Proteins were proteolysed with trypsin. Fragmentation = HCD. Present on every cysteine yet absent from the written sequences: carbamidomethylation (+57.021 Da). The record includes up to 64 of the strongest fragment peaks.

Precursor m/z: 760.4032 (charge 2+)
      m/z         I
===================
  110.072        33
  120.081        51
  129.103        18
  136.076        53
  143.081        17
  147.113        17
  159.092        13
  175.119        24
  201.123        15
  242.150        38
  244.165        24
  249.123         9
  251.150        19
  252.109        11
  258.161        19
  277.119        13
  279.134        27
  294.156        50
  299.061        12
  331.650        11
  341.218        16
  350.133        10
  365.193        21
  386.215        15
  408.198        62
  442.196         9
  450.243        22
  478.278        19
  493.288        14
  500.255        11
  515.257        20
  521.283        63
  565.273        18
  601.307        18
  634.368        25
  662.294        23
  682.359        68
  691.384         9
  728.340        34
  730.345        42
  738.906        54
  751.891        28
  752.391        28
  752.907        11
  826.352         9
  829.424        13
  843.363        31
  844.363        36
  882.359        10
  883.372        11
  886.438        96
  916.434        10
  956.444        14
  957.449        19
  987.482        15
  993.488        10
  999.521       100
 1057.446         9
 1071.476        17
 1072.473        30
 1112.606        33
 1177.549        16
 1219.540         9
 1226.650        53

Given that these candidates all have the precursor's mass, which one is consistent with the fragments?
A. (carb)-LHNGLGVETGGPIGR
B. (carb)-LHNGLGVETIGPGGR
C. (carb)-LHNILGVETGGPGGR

(carb)-LHNILGVETGGPGGR, choice C. b and y ions matched to peaks: 6 for A, 7 for B and 16 for C.

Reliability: confident, 99%
Interpreted peaks: {"Imm-H": 110.072, "a1": 129.103, "y1": 175.119, "HN internal": 252.109, "b2": 294.156, "NIL internal": 341.218, "HNI internal": 365.193, "y4": 386.215, "b3": 408.198, "HNIL internal": 478.278, "a4": 493.288, "y6": 500.255, "b4": 521.283, "y7": 601.307, "b5": 634.368, "y14 2+": 682.359, "b6": 691.384, "y8": 730.345, "p-NH3 2+": 751.891, "p-NH3 2+ iso1": 752.391, "y9": 829.424, "y10": 886.438, "y11": 999.521, "y12": 1112.606, "y13": 1226.650}